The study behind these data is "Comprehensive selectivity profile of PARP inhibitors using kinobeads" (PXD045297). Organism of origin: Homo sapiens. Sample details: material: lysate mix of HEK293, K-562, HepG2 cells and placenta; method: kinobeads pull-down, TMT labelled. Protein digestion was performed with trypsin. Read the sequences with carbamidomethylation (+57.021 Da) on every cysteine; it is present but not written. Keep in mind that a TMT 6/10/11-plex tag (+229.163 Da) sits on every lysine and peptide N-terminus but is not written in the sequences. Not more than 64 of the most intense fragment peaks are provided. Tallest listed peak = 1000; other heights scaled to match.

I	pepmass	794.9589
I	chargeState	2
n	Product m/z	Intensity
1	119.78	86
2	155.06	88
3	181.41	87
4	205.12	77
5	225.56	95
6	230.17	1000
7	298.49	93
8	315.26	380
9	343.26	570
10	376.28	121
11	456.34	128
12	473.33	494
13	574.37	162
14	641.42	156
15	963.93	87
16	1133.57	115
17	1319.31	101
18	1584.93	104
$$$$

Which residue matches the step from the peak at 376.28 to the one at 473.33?
That is a gap of 97.05, so it matches proline (P) (residue mass 97.05).

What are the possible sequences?
IIGQVCDTPK, probability 99%

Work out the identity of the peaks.
whole tag (230.17); a1 (315.26); b1 (343.26); y1 (376.28); b2 (456.34); y2 (473.33); y3 (574.37); b4 (641.42); y8 (1133.57)

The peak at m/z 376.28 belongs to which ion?
The peak at m/z 376.28 belongs to y1, i.e. the last residue (K), charge 1+.

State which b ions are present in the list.
b1, b2 and b4.

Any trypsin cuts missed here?
Zero.